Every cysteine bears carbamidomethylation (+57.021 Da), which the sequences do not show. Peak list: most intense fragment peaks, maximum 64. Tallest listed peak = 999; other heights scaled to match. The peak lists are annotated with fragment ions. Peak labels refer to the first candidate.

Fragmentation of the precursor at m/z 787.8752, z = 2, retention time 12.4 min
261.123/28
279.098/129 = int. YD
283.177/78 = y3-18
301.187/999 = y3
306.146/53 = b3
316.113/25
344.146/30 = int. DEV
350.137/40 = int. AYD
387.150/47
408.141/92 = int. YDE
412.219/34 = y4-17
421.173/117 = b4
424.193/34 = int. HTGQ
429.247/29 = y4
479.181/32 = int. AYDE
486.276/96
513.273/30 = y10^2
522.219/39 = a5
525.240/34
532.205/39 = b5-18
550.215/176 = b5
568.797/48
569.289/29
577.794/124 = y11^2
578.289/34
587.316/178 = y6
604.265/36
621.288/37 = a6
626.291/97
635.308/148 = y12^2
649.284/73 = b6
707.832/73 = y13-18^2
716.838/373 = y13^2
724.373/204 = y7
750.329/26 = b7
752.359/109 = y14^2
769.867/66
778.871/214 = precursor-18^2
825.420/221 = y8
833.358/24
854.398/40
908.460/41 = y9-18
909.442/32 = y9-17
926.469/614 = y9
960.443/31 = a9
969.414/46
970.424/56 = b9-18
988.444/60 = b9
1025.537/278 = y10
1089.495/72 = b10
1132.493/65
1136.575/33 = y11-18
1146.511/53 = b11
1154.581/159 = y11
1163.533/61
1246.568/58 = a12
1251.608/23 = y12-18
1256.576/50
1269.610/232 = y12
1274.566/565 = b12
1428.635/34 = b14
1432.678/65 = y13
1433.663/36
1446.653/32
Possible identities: {"AAYDEVTTHTGQPGK": 0.99}
Elemental formula: C67H103N19O25 | Monoisotopic mass: 1573.7372 Da | Precursor mass error: -0.9 ppm | Explained intensity: 87% | Bonds covered: 13 of 14 | Organism: Myxococcus xanthus | Precursor neutral mass: 1573.736 Da

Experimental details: Origin (species): Myxococcus xanthus DK 1622. Cells grown exponentially in 1% CTT broth; whole-cell SLS lysis, trypsin digest and DIA, or biotin labelling, streptavidin pull-down and on-bead digest with DDA; nanoLC C18, Orbitrap Exploris 480, HCD. Sample conditions: strain: DK1622 background; material: cells. Proteolysis was carried out with trypsin. The spectra come from Orbitrap Exploris 480, and fragmentation was by HCD.